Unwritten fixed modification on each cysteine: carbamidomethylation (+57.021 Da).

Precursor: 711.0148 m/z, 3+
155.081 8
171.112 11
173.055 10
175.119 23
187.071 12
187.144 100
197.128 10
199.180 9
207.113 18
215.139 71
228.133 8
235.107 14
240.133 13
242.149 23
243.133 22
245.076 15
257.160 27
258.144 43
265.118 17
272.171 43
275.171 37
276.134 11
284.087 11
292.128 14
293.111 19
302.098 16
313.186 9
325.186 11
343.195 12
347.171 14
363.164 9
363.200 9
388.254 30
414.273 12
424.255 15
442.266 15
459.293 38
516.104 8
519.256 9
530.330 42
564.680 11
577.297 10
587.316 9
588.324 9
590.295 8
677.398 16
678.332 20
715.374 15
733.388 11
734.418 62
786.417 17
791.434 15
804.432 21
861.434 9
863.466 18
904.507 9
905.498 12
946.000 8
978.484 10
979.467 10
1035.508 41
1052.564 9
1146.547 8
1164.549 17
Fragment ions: 275.171: y2 +QK; 388.254: y3 +I; 459.293: y4 +A; 530.330: y5 +A; 677.398: y6 +F; 734.418: y7 +G; 863.466: y8 +E; 978.484: y9 +D; 1035.508: y10 +G; 1164.549: y11 +E; 215.139: b2 +TL; 343.195: b4 +AG; 442.266: b5 +V; 733.388: b8 +YGA; 804.432: b9 +A; 257.160: y2-H2O; 258.144: y2-NH3; 1146.547: y11-H2O; 197.128: b2-H2O; 325.186: b4-H2O; 424.255: b5-H2O; 587.316: b6-H2O; 715.374: b8-H2O; 786.417: b9-H2O; 187.144: a2; 414.273: a5; 173.055: internal-GD; 187.071: internal-EG; 207.113: internal-AY-CO; 228.133: internal-AGV; 235.107: internal-AY; 242.149: internal-IQ; 245.076: internal-DE; 265.118: internal-YE-CO; 276.134: internal-GFA; 284.087: internal-EGD-H2O; 292.128: internal-YGA; 293.111: internal-YE; 302.098: internal-EGD; 313.186: internal-AIQ; 347.171: internal-GFAA; 363.164: internal-YGAA
Proposed peptide: TLAGVYGAAYEGDEGFAAIQK (near certain, 99%)
Modifications: none
Formula: C96H143N23O32
Calculated monoisotopic mass: 2130.0269 Da
Mass error: -2.1 ppm
Protein: Methylmalonyl-CoA mutase (SPO1105, Q5LUE9)
Protein positions: 546-566
Neutral mass: 2130.023 Da
Residues the ladder does not order: T1-L2, A3-G4, Y6-A8, Q20-K21

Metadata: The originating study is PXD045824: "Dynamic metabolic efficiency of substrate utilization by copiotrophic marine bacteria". Organisms in this study: Alteromonas macleodii and Ruegeria pomeroyi DSS-3. Protein cleavage by trypsin. MS used: Orbitrap Fusion.